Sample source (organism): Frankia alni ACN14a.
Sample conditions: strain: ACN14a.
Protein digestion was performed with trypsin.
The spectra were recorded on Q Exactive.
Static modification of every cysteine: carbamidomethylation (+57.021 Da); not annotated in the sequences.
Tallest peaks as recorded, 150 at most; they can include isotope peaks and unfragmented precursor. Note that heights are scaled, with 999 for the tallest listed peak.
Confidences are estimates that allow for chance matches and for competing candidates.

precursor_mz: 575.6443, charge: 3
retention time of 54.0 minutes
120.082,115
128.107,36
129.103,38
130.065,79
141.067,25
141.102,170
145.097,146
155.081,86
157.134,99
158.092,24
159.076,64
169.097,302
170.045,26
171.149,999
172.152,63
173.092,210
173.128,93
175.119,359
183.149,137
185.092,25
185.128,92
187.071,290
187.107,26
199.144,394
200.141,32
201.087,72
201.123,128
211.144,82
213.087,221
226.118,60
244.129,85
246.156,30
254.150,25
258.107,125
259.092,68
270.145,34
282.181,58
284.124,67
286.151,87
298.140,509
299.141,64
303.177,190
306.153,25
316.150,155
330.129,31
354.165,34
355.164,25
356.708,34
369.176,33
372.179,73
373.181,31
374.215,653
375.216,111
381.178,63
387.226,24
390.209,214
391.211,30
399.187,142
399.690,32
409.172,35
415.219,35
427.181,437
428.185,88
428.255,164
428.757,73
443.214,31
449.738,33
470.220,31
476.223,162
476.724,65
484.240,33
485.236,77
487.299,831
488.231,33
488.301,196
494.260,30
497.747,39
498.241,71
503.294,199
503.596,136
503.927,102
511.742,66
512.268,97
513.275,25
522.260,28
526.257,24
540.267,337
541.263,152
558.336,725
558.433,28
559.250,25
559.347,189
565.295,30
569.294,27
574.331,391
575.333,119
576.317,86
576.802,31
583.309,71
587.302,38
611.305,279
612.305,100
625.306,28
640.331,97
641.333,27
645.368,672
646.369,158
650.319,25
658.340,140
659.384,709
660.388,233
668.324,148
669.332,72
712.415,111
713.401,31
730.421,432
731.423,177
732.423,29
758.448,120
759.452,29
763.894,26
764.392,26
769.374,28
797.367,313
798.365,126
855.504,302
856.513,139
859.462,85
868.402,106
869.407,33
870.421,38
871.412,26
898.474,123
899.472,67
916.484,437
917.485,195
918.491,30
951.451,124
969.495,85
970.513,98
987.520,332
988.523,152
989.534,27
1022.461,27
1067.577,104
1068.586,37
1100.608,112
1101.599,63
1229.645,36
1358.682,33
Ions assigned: 171.149 [a2], 487.299 [y4], 558.336 [y5], 659.384 [y6], 374.215 [y3], 298.140 [internal PAE], 916.484 [y9], 427.181 [internal PAEE], 730.421 [y7], 199.144 [b2], 175.119 [y1], 540.267 [internal PAEEL], 987.520 [y10], 169.097 [internal PA], 187.071 [internal GE], 611.305 [internal PAEELA], 660.388 [y6 iso1], 173.092 [internal AT], 488.301 [y4 iso1], 917.485 [y9 iso1], 303.177 [y2], 731.423 [y7 iso1], 141.102 [internal PA-CO], 988.523 [y10 iso1], 145.097 [internal AT-CO], 258.107 [internal AGE], 898.474 [y9-H2O], 1100.608 [y11], 712.415 [y7-H2O], 375.216 [y3 iso1], 612.305 [internal PAEELA iso1], 157.134 [internal LA-CO], 185.128 [internal LA], 428.185 [internal PAEE iso1], 286.151 [y2-NH3], 155.081 [internal AT-H2O], 244.129 [internal ATA], 859.462 [y8], 372.179 [internal EEL], 201.087 [internal AE], 259.092 [internal EE], 899.472 [y9-H2O iso1], 159.076 [internal GE-CO], 299.141 [internal PAE iso1], 172.152 [a2 iso1], 226.118 [internal ATA-H2O], 1229.645 [y12], 356.708 [y7-H2O(2+)], 354.165 [internal EEL-H2O], 1358.682 [y13], 449.738 [y9-H2O(2+)], 373.181 [internal EEL iso1], 330.129 [internal AEE], 443.214 [internal AEEL], 494.260 [y10(2+)], 918.491 [y9 iso2], 732.423 [y7 iso2], 989.534 [y10 iso2], 764.392 [y15(2+) iso1], 763.894 [y15(2+)], 158.092 [y1-NH3]
Proposed sequence: VVPAEELAGEATALAQR, probability 99%
Modifications: none
Theoretical neutral mass: 1723.9105 Da
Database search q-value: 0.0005
Protein match: Acyl-CoA hydratase (FRAAL0396, Q0RTM7)
Location: 186-202
Taxon: Frankia alni
Measured neutral mass: 1723.911 Da